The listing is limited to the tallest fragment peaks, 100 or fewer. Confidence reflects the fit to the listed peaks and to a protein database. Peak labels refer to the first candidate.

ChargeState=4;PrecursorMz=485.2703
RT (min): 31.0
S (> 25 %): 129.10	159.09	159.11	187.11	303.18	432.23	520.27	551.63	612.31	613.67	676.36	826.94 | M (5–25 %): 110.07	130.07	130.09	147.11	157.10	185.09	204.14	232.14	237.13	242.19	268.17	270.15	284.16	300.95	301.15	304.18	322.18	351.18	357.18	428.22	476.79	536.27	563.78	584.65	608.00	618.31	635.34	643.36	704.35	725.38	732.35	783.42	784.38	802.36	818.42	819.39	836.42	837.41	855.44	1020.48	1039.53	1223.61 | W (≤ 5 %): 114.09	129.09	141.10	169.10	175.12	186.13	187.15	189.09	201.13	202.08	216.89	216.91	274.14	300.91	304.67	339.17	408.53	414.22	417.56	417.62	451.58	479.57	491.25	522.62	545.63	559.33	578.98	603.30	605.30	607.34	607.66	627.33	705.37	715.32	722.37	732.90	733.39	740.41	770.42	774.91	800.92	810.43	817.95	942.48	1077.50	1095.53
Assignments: y1 = 147.11 | y2 = 204.14 | y6 = 643.36 | y6++ = 322.18 | y8 = 855.44 | y8++ = 428.22 | y9 = 942.48 | y10 = 1039.53 | y10++ = 520.27 | y11++ = 563.78 | y12 = 1223.61 | y12++ = 612.31 | y13++ = 676.36 | y14++ = 732.90 | y15++ = 783.42 | y15+++ = 522.62 | y16++ = 826.94 | y16+++ = 551.63 | y17+++ = 584.65 | y18+++ = 613.67 | b2 = 187.11 | b17+++ = 578.98 | y1-H2O = 129.10 | y1-NH3 = 130.09 | y2-H2O = 186.13 | y12-H2O++ = 603.30 | y15-NH3++ = 774.91 | y16-H2O++ = 817.95 | y16-NH3++ = 818.42 | b2-H2O = 169.10 | b3-H2O = 268.17 | a2 = 159.11 | int PS-CO = 157.10 | int PS = 185.09 | int ST = 189.09 | int IK = 242.19 | int SVS = 274.14
Candidate peptides:
- VSVSTIKPSPSPDRGPEGK (0.99)
PTMs: none; Molecular formula: C83H140N24O29; Theoretical neutral mass: 1937.0218 Da; Precursor mass error: +15.6 ppm; Matched intensity: 58%; Backbone bonds with an ion: 14 of 18; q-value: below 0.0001; Order taken from the database: P12-D13, R14-E17

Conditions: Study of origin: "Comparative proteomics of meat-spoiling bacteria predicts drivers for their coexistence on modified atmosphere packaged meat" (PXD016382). Sample details: material: bacterial cells; medium: meat simulation medium; time: exponential growth phase. The protein sample was treated with trypsin for digestion. The peptide ions were fragmented by HCD; the mass spectrometer was Q Exactive HF-X.